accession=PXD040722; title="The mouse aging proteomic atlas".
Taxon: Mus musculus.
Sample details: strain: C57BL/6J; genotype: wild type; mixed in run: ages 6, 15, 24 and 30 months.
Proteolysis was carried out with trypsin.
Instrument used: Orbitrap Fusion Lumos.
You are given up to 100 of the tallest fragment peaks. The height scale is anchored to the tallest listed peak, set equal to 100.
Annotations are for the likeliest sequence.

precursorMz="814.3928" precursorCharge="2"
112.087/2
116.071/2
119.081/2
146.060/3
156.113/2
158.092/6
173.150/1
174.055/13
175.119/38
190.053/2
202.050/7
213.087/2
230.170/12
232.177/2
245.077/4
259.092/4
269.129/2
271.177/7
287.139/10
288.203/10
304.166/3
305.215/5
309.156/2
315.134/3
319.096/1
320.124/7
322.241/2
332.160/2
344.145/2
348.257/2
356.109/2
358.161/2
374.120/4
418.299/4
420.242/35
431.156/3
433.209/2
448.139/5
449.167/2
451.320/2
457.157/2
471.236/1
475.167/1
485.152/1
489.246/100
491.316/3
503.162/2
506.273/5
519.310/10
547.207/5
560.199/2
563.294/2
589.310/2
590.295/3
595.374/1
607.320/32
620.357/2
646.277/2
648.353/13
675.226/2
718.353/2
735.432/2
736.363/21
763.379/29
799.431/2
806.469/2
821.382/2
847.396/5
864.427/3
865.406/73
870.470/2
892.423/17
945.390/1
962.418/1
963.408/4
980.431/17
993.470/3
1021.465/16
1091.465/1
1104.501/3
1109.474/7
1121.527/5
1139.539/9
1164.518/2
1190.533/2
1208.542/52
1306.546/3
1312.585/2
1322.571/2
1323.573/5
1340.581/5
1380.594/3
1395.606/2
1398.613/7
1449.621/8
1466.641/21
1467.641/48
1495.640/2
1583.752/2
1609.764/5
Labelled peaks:
112.087 immonium R-NH3
158.092 y1-NH3
175.119 y1
245.077 int. ED
259.092 int. EE
271.177 y2-NH3
288.203 y2
304.166 int. W[+31.9898]I-CO
305.215 cleaved tag
320.124 int. TW[+31.9898]
332.160 int. W[+31.9898]I
344.145 int. VED
356.109 int. EDE-H2O
374.120 int. EDE
420.242 b1
431.156 int. ETW[+31.9898]-H2O
433.209 y6^2+
449.167 int. ETW[+31.9898]
475.167 int. DEET
489.246 y3-NH3
491.316 a2
503.162 int. EDEE
506.273 y3
519.310 b2
589.310 y4-H2O
590.295 y4-NH3
607.320 y4
620.357 a3
648.353 b3
718.353 y5-H2O
736.363 y5
763.379 b4
847.396 y6-H2O
864.427 a5
865.406 y6
892.423 b5
962.418 y7-H2O
963.408 y7-NH3
980.431 y7
993.470 a6
1021.465 b6
1091.465 y8-H2O
1104.501 b7-H2O
1109.474 y8
1190.533 y9-H2O
1208.542 y9
1312.585 a8
1322.571 b8-H2O
1340.581 b8
Hits: {"[+304.2071]-DVEDEETW[+31.9898]IR": "90%"}
Modified residues: a TMTpro tag on the N-terminus and dioxidation on W8
Chemical formula: C63[13C]7H107N15[15N]2O27
Intensity explained: 71%
Backbone bonds with an ion: 9 of 9
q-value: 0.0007
Measured neutral mass: 1626.771 Da